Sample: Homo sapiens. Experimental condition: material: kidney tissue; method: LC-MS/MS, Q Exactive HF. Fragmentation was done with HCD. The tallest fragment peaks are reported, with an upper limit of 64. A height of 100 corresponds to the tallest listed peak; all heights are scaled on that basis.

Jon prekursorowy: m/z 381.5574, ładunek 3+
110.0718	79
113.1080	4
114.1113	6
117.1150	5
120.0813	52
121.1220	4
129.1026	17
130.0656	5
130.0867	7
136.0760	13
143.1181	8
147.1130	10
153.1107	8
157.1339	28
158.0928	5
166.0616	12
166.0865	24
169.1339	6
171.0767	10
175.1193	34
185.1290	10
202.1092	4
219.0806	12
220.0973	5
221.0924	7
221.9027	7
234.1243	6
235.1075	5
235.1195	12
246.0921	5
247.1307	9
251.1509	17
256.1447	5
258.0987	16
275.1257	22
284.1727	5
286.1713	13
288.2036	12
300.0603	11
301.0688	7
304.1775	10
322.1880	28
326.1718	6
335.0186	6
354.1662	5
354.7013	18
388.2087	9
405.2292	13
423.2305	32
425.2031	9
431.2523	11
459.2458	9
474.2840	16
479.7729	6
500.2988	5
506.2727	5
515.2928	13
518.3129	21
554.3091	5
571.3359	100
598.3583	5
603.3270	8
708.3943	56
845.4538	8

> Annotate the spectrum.
immonium H 110.07, a2 157.13, y1-NH3 158.09, y1 175.12, b2 185.13, int. HP 235.12, int. HH-CO 247.13, int. IH 251.15, int. HH 275.13, y4++ 286.17, y2 288.20, int. AIH 322.19, y5++ 354.70, int. IHH 388.21, y6++ 423.23, int. AIHH 459.25, y3 474.28, y7++ 479.77, y8++ 515.29, y4 571.34, y5 708.39, y6 845.45

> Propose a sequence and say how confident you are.
IAIHHPWIR (prob. 99%)

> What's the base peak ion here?
The signal at m/z 571.3359 is annotated y4: the last 4 residues (PWIR), charge 1+.

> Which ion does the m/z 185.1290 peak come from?
m/z 185.1290: b2, the first 2 residues (IA), charge 1+.

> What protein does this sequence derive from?
Alpha-crystallin B chain (CRYAB, P02511), residues 3 to 11.

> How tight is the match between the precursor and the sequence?
Compared with the calculated m/z (381.5576), the error amounts to -0.4 ppm.